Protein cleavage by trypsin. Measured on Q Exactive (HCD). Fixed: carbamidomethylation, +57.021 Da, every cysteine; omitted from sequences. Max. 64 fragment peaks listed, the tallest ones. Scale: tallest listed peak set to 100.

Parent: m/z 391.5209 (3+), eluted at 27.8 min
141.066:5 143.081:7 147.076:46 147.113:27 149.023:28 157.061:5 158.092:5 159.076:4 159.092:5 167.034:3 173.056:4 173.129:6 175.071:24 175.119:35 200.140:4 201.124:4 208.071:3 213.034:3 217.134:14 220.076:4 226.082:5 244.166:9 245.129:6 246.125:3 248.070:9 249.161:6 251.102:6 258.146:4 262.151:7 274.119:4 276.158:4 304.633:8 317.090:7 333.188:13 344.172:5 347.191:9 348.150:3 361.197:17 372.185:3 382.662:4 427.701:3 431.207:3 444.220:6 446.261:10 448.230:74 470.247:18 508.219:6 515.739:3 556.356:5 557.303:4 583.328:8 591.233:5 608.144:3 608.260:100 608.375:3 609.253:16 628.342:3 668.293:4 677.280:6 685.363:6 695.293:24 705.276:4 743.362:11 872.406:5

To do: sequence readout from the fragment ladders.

Precursor (3+) at m/z 391.5209: neutral mass 1171.541 Da.

y series, reading in from the C-terminus, initial value water plus a proton (19.018):
y1 175.119: +156.101 = R
y2 262.151: +87.032 = S
y3 333.188: +71.037 = A
y4 470.247: +137.059 = H
y5 583.328: +113.081 = L/I
y6 743.362: +160.034 = C(+57.02)
y7 872.406: +129.044 = E
Delta mass, final y ion to intact peptide (MH+): 300.14 = a gap consistent with H + Y, or N + W

Putting the steps together: [300.14]ECLHASR. This is not a full sequence. Read L as L or I.

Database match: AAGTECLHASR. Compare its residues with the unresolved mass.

300.14 = AAGT (calculated 300.143)
Whole peptide: calculated 1171.540 Da, measured 1171.541.

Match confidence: confident
Interpreted peaks: 175.119 is y1 | 470.247 is y4 | 333.188 is y3 | 743.362 is y6 | 583.328 is y5 | 143.081 is b2 | 262.151 is y2 | 872.406 is y7 | 158.092 is y1-NH3 | 515.739 is y9(2+) | 427.701 is y7-H2O(2+) | 372.185 is y6(2+)